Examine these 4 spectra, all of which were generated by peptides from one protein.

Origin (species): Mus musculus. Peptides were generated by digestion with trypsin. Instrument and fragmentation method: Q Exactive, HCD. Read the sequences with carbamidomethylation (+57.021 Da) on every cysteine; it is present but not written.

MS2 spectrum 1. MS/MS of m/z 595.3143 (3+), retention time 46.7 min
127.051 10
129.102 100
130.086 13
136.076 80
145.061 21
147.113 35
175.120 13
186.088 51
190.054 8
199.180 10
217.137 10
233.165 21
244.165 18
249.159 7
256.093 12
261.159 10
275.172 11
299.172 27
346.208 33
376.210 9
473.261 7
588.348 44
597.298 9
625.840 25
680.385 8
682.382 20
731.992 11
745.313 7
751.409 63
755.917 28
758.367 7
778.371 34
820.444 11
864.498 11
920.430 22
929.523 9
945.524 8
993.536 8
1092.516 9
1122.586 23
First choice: GSEFLKEELYK[GG]AQK
Match confidence: 0.99
Marked peaks:
- b2-H2O, 127.051
- y1-H2O, 129.102
- y1-NH3, 130.086
- Imm-Y, 136.076
- b2, 145.061
- y1, 147.113
- internal FL-CO, 233.165
- b3-H2O, 256.093
- internal FL, 261.159
- y2, 275.172
- y3, 346.208
- y5++, 376.210
- y4, 588.348
- y9++, 625.840
- y10++, 682.382
- y5, 751.409
- y11++, 755.917
- y12++, 820.444
- y6, 864.498
- b8, 920.430
- y7, 993.536
- y8, 1122.586

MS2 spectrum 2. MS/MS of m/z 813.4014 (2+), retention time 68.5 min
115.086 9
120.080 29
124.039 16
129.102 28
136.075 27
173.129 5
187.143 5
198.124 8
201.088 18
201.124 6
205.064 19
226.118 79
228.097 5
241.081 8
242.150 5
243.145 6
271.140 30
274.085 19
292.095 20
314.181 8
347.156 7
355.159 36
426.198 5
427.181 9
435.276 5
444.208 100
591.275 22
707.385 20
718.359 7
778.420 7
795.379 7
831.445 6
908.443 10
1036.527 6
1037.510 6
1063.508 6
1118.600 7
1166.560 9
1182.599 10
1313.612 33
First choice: GM[Oxidation]SLAK[GG]LGFFPQEA
Match confidence: 0.99
Marked peaks:
- Imm-F, 120.080
- internal SL-CO, 173.129
- internal PQ-CO, 198.124
- y2-H2O, 201.088
- internal SL, 201.124
- b2, 205.064
- internal PQ, 226.118
- b3-CH4SO, 228.097
- b3-H2O, 274.085
- b3, 292.095
- internal AK[GG], 314.181
- y3, 347.156
- internal PQE, 355.159
- y4-H2O, 426.198
- y4-NH3, 427.181
- y4, 444.208
- y5, 591.275
- b6, 718.359
- y7, 795.379
- b7, 831.445
- y8, 908.443
- b10-CH4SO, 1118.600
- b10, 1182.599

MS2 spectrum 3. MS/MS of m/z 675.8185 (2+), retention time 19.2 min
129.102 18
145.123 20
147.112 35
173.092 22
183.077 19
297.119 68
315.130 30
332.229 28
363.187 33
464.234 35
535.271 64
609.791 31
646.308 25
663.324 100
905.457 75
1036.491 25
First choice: EANMK[GG]QATSEK
Match confidence: 0.99
Marked peaks:
- y1-H2O, 129.102
- y1, 147.112
- a2, 173.092
- b2-H2O, 183.077
- b3-H2O, 297.119
- b3, 315.130
- y3, 363.187
- y4, 464.234
- y5, 535.271
- y6-NH3, 646.308
- y6, 663.324
- y7, 905.457
- y8, 1036.491

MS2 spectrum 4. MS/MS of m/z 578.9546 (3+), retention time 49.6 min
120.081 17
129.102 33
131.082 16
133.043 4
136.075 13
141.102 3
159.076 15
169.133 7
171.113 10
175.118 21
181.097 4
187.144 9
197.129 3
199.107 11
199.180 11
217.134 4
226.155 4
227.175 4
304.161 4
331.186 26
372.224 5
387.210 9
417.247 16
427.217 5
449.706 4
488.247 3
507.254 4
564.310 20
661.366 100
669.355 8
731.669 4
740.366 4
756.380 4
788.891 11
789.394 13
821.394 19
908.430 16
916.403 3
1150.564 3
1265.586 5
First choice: ASPTLDK[GG]SCPFLER
Match confidence: 0.99
Marked peaks:
- Imm-F, 120.081
- a2, 131.082
- Imm-C(cam), 133.043
- b2, 159.076
- internal PT-CO, 171.113
- y1, 175.118
- internal PT-H2O, 181.097
- internal PT, 199.107
- y2, 304.161
- y5++, 331.186
- y3, 417.247
- internal PTLD, 427.217
- y4, 564.310
- y5, 661.366
- internal PTLDK[GG], 669.355
- y11++, 740.366
- y12++, 788.891
- y12++ isotope, 789.394
- y6, 821.394
- y7, 908.430
- y8, 1150.564
- y9, 1265.586

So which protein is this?
Guanine nucleotide exchange factor for Rab-3A (Rab3il1, Q8VDV3).

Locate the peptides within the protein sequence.
GSEFLKEELYKAQK (76-89), EANMKQATSEK (129-139), ASPTLDKSCPFLER (234-247), GMSLAKLGFFPQEA (370-383).

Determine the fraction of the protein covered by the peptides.
Coverage 14% (53/383 residues).